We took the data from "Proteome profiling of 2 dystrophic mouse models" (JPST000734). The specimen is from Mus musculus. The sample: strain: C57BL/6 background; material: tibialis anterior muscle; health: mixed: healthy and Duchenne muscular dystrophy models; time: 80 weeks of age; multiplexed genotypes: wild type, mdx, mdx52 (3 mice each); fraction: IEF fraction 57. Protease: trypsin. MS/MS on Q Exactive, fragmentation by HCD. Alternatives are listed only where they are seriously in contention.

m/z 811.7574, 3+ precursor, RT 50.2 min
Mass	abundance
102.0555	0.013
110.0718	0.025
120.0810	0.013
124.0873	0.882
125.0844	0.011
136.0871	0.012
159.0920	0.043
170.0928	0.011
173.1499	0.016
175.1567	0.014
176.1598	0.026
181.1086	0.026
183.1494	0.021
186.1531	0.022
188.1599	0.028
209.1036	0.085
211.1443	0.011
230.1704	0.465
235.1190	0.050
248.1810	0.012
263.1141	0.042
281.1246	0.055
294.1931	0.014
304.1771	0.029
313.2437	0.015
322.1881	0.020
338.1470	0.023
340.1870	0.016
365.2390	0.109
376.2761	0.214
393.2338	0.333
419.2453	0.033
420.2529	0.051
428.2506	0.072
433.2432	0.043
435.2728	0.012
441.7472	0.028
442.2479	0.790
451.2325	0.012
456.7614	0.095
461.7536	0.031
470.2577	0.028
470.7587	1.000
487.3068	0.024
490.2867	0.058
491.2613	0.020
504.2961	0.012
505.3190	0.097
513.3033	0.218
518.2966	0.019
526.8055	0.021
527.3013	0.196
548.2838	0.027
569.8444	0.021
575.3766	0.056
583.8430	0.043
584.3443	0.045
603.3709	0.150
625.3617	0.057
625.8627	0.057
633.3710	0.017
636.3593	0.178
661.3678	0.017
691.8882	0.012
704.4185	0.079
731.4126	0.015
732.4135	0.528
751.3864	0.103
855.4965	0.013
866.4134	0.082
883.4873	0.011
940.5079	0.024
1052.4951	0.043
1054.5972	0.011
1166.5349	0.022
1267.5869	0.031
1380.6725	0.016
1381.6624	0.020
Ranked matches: not identified